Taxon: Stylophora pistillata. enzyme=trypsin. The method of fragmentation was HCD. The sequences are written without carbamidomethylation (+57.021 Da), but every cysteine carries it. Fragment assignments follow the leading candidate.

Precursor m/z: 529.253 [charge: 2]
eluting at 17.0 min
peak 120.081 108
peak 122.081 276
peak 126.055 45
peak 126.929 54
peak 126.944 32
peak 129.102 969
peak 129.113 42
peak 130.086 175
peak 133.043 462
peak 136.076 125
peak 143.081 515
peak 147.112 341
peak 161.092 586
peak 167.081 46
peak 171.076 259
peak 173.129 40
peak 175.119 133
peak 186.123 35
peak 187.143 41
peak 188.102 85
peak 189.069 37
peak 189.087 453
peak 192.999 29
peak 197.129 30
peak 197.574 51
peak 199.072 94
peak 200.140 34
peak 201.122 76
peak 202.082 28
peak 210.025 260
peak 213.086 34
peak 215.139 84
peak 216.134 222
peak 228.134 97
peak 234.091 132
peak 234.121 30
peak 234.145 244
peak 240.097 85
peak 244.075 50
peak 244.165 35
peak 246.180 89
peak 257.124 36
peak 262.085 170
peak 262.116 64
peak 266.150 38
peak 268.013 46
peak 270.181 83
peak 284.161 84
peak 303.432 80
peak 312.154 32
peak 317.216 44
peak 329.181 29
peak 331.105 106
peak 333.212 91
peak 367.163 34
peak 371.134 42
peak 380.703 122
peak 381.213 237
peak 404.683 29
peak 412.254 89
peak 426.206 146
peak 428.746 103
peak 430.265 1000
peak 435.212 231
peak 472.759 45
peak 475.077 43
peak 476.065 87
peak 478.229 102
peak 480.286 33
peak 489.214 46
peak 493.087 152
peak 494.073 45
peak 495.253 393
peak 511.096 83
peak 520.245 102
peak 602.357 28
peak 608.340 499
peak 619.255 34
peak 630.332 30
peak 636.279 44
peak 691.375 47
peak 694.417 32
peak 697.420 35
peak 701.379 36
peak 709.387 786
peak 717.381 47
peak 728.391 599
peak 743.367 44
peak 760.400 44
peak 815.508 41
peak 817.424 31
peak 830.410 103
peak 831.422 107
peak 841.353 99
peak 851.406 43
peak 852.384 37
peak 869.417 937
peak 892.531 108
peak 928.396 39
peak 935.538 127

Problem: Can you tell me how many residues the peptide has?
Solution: The peptide has 9 residues.

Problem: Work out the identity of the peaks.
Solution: {"y(1) +K": 147.112, "y(2) +S": 234.145, "y(3) +F": 381.213, "y(4) +N": 495.253, "y(5) +I": 608.340, "y(6) +T": 709.387, "y(7) +C": 869.417, "y(7)^2+": 435.212, "b(2) +ST": 189.087, "y(1)-H2O": 129.102, "y(1)-NH3": 130.086, "y(2)-H2O": 216.134, "y(4)-NH3": 478.229, "y(6)-H2O": 691.375, "y(7)-H2O": 851.406, "y(7)-NH3": 852.384, "y(7)-H2O^2+": 426.206, "b(2)-H2O": 171.076, "b(3)-H2O": 331.105, "a(2)": 161.092, "precursor-H2O^2+": 520.245, "internal TI-CO": 187.143, "internal TI-H2O": 197.129, "internal IN-CO": 200.140, "internal TI": 215.139, "internal IN": 228.134, "internal TC-CO": 234.091, "internal NF-CO": 234.121, "internal TC-H2O": 244.075, "internal TC": 262.085, "internal NF": 262.116, "internal TIN": 329.181, "internal CTIN": 489.214, "imm F": 120.081, "imm C(cam)": 133.043}

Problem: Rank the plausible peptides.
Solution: STCTINFSK
Conf.: near certain
Alternative assignments: none in contention

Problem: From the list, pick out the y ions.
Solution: y1, y2, y3, y4, y5, y6 and y7.

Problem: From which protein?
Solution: aldehyde dehydrogenase (NAD(+)) (ALDH7A1, A0A2B4RR49), residues 523 to 531.